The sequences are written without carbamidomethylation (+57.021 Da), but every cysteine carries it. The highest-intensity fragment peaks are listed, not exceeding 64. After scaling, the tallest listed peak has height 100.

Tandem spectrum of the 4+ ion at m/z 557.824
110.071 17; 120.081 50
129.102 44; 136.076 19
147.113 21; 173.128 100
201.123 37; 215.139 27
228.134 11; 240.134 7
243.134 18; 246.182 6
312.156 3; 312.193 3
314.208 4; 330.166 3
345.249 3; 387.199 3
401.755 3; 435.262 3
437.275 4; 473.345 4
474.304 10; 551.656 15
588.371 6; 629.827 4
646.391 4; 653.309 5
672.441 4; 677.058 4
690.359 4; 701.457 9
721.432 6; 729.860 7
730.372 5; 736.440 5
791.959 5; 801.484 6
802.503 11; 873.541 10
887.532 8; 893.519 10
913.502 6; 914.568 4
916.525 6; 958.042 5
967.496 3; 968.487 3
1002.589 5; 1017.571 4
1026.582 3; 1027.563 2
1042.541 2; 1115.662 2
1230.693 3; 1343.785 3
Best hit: SLLESVQKLDLEATIDKVVK 0.99
Molecular formula: C99H174N24O33; Share of listed intensity explained: 63%; Bond coverage: 16 of 19; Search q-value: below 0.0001; Source protein: Serine/threonine-protein kinase ATR (ATR, Q13535); Observed mass: 2227.267 Da
Annotation:
y1-18	129.10
y1	147.11
y3^2	173.13
b2	201.12
internal TI	215.14
internal VQ	228.13
internal LE	243.13
y2	246.18
internal LES-18	312.16
b3	314.21
internal LES	330.17
y3	345.25
y7^2	401.76
y8^2	437.28
y4	473.35
y5	588.37
y6	701.46
y13^2	736.44
y14-17^2	791.96
y7	802.50
y8	873.54
y16^2	893.52
y17^2	958.04
y9	1002.59
y10	1115.66
y11	1230.69
y12	1343.79

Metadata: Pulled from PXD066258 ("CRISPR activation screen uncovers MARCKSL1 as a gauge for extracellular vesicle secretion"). Organism(s): Homo sapiens. Proteolysis: trypsin. Acquired with HCD fragmentation.